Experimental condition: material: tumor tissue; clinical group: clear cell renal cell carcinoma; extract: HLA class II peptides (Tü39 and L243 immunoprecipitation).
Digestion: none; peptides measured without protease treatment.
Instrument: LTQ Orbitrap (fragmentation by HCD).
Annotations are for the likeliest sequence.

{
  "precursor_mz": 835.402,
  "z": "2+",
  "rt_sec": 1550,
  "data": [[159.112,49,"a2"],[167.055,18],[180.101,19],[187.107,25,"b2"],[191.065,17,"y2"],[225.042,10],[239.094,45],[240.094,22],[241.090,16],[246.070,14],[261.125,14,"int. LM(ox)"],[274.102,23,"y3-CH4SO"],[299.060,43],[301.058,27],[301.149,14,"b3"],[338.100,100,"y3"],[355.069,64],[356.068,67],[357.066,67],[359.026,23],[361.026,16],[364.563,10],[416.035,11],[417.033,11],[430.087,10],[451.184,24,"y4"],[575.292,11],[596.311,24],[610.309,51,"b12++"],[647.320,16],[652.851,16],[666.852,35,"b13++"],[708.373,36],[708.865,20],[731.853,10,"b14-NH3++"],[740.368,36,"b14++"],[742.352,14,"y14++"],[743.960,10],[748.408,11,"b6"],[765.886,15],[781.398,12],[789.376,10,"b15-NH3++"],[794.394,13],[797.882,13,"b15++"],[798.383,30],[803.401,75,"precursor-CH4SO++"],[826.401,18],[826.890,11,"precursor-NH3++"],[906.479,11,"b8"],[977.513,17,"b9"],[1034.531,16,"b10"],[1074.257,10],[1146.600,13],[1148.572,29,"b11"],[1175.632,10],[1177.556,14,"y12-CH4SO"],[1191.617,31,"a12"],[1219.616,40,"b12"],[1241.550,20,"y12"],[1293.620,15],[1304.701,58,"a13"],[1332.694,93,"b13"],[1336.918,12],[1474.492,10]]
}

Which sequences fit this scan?
SVNKYRGTAGNALM(ox)DG [very high, 99%]

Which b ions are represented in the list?
b2, b3, b6, b8, b9, b10, b11, b12, b13, b14 and b15.